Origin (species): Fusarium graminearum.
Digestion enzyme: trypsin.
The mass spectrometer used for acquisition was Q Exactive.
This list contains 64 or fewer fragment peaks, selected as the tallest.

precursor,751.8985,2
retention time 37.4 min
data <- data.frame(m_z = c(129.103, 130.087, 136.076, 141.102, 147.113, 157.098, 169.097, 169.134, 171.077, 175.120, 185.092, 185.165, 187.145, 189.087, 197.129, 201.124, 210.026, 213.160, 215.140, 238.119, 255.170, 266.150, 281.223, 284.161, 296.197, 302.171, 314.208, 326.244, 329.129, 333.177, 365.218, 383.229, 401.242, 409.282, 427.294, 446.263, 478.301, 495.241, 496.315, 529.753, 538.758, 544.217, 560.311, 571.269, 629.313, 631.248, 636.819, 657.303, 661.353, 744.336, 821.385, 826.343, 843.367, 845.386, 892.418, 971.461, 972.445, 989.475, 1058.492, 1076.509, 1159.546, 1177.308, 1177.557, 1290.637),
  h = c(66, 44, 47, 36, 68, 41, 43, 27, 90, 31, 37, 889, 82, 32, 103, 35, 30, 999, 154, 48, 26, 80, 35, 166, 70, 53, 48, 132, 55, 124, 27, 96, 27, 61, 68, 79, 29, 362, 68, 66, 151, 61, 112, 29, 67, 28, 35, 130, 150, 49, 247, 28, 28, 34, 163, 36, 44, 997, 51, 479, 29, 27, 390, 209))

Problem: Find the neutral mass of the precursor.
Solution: First m/z − 1.00728, then × 2: 1501.782 Da.

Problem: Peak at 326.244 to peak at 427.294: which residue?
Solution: Gap of 101.050 observed, consistent with residue mass 101.048 for threonine (T).

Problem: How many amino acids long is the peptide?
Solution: 14 residues long.

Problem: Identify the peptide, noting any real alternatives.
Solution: LVLTSPAC(cam)TNIGEK
Confidence: near certain

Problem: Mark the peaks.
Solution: 213.160 b2, 989.475 y9, 185.165 a2, 1076.509 y10, 1177.557 y11, 495.241 y9++, 821.385 y7, 1290.637 y12, 284.161 int(LTS-H2O), 892.418 y8, 215.140 int(LT), 538.758 y10++, 661.353 y6, 326.244 b3, 657.303 int(PAC(cam)TNI), 333.177 y3, 560.311 y5, 197.129 int(LT-H2O), 171.077 int(TS-H2O), 187.145 int(LT-CO), 446.263 y4, 296.197 int(VLT-H2O), 147.113 y1, 496.315 b5-H2O, 427.294 b4, 129.103 y1-H2O, 529.753 y10-H2O++, 544.217 int(PAC(cam)TN), 409.282 b4-H2O, 329.129 int(PAC(cam)), 302.171 int(LTS), 1058.492 y10-H2O, 314.208 int(VLT), 972.445 y9-NH3, 130.087 y1-NH3, 169.097 int(PA), 157.098 int(SP-CO), 185.092 int(SP), 141.102 int(PA-CO), 971.461 y9-H2O, 636.819 y12-H2O++, 189.087 int(TS), 1159.546 y11-H2O, 401.242 int(VLTS)